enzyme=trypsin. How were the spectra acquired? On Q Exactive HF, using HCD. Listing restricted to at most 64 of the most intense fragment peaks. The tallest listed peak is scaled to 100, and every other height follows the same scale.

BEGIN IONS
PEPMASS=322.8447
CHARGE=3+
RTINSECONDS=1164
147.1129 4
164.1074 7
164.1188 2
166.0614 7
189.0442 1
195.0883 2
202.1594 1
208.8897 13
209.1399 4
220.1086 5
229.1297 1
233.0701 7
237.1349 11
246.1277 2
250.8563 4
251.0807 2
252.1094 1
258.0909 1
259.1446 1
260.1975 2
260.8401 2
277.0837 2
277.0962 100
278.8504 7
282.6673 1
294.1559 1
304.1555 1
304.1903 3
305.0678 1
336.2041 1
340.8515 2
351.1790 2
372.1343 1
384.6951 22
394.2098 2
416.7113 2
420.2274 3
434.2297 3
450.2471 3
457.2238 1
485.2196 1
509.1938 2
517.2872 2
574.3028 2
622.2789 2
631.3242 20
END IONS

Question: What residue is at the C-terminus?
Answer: Lysine, written K.

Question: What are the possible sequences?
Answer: VVHGGPC(cam)LK
Conf.: almost certain, 99%

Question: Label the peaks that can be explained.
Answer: {"147.1129": "y1", "252.1094": "HGG internal", "259.1446": "y4++", "260.1975": "y2", "294.1559": "VHG internal", "336.2041": "b3", "351.1790": "VHGG internal", "372.1343": "GGPC(cam) internal", "384.6951": "y7++", "420.2274": "y3", "434.2297": "y8++", "450.2471": "b5", "574.3028": "y5", "631.3242": "y6"}

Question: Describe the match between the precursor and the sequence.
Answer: Calculation gives m/z 322.8445, hence an error of +0.6 ppm.